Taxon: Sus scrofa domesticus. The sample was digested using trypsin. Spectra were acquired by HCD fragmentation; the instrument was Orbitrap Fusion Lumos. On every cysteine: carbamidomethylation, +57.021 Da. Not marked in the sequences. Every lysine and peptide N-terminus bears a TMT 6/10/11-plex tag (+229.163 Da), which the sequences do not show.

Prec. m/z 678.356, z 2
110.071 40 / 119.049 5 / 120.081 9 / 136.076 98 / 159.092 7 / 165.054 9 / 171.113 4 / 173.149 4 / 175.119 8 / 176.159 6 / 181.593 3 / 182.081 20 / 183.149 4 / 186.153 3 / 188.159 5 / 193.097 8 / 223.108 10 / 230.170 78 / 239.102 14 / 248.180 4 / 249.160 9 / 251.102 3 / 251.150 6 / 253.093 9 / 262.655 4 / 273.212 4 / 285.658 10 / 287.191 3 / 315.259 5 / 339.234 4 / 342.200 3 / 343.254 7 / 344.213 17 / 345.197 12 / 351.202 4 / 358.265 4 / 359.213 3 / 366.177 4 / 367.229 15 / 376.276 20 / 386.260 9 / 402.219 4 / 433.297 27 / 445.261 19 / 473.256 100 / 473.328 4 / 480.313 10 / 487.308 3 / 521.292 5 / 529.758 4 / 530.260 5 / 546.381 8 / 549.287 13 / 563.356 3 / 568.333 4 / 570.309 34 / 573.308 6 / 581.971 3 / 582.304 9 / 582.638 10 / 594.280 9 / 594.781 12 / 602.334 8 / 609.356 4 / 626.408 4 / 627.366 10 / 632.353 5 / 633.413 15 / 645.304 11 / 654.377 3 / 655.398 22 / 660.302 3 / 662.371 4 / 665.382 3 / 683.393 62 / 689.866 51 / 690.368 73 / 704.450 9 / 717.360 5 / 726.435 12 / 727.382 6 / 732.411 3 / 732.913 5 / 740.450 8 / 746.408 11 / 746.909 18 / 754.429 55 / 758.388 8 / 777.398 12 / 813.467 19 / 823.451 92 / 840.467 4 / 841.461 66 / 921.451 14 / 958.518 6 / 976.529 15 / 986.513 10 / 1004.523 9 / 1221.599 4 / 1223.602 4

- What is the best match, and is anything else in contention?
  NEPLASYLGY
Est. probability: 99%

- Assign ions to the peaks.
  136.076 = imm(Y); 171.113 = int. LG; 182.081 = y1; 223.108 = int. SY-CO; 230.170 = cleaved tag; 239.102 = y2; 251.102 = int. SY; 344.213 = b1; 445.261 = a2; 473.256 = b2; 570.309 = b3; 655.398 = a4; 665.382 = b4-H2O; 683.393 = b4; 726.435 = a5; 754.429 = b5; 813.467 = a6; 823.451 = b6-H2O; 841.461 = b6; 976.529 = a7; 986.513 = b7-H2O; 1004.523 = b7

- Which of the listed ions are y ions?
  y1 and y2.

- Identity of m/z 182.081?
  m/z: 182.081 | Ion: y1 | Description: the last residue (Y), charge 1+

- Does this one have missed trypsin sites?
  None.

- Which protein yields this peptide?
  Integrin alpha-1 (A0A4X1SPJ7), residues 449 to 458; number of other genes with the same peptide: 36.